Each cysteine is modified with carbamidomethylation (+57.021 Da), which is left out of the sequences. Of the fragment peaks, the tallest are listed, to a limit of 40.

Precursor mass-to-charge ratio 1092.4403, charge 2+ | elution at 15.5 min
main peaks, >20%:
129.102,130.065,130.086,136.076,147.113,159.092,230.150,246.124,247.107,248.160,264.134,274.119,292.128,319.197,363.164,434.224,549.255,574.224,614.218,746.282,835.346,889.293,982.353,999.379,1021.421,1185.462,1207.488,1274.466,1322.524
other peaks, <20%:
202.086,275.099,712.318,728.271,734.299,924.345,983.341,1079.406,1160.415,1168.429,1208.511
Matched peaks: none made
Interpretation: not identified
Measured neutral mass: 2182.866 Da

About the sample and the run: The specimen is from Homo sapiens. Whole cell extracts of MCF-7 cells stably expressing Flag-Nedd8 were affinity purified with anti-Flag affinity gel; LC-MS/MS on a Q Exactive. The protease used was trypsin. Fragmentation: HCD; instrument: Q Exactive.